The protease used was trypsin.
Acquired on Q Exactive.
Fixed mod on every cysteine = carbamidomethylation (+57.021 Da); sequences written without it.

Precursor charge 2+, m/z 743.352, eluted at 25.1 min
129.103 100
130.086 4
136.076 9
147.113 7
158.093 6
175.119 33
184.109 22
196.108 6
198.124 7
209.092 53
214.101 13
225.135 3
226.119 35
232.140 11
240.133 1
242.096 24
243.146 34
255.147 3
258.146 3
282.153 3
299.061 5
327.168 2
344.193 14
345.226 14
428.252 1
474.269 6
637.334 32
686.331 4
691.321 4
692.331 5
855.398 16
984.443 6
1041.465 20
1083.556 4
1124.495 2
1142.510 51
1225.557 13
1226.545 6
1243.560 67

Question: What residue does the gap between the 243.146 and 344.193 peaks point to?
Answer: The match is threonine (T): gap 101.047, residue mass 101.048.

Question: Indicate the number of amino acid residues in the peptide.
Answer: Residue count: 12.

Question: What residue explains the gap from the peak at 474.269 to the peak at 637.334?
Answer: Gap: 163.065 | Match: tyrosine (Y) | Residue mass: 163.063

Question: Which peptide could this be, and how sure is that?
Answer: NKTTGEW[Dioxidation]YEIGR
Probability: 90%

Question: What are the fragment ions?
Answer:
ion	m/z
y10	1243.56
y9	1142.51
b2-NH3	226.12
b2	243.15
y1	175.12
y5	637.33
y8	1041.47
y6	855.40
y3	345.23
b3	344.19
y10-H2O	1225.56
y2	232.14
imm Y	136.08
y10-NH3	1226.55
y1-NH3	158.09
y7	984.44
y4	474.27
y11²⁺	686.33
b2-H2O	225.14
b3-NH3	327.17
y9-H2O	1124.50

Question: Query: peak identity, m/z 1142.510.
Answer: m/z 1142.510: y9, the last 9 residues (TGEWYEIGR), charge 1+.

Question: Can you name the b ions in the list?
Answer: b2 and b3.

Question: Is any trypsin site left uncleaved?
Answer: Yes: after K2 (1 in all).